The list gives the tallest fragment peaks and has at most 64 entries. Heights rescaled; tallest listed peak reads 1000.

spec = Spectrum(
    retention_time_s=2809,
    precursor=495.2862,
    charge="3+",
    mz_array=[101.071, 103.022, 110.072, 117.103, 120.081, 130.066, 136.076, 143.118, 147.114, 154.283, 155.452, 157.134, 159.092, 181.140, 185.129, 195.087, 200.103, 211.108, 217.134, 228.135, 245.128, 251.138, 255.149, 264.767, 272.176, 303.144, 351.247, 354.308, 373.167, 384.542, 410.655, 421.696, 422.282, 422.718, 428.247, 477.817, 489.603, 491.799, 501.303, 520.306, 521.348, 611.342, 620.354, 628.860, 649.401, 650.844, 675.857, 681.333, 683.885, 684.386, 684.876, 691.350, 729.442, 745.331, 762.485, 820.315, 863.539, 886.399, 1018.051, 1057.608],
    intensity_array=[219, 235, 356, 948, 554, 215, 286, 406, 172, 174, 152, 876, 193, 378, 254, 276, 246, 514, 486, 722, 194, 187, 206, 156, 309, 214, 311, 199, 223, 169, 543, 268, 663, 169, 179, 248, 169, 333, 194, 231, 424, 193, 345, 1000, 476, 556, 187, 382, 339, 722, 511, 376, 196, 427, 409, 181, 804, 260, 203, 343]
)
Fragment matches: 181.14 y1, 351.25 y3, 422.28 y4, 521.35 y5, 649.40 y6, 762.49 y7, 863.54 y8, 1057.61 y10, 628.86 y12++, 228.14 b2, 491.80 y9-H2O++, 520.31 y10-H2O++, 620.35 y12-NH3++, 683.89 y13-H2O++, 684.39 y13-NH3++, 211.11 b2-NH3, 489.60 parent-NH3+++, 195.09 internal-GH, 200.10 internal-QA, 101.07 immonium Q, 110.07 immonium H
Assignment: VQAQGHTLQVAGLR(+6.02) (99%)
Formula: C57[13C]6H108N22O19; Bonds covered: 9 of 13; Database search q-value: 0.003; Species: Homo sapiens; Precursor neutral mass: 1482.837 Da; Residues whose order the peaks leave open: V1-Q2, A3-Q4, G5-H6, G12-L13

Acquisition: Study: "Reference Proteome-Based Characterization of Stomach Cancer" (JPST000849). The sample was obtained from Homo sapiens. Gastric cancer cell lysates mixed with a heavy SILAC-labelled reference proteome, digested, peptides fractionated, and fractions analysed by LC-MS/MS on a Q Exactive. The sample: strain: MKN-45; material: cells; health: stomach cancer; fraction: fraction 7. Enzyme: trypsin. Acquisition: HCD on Q Exactive.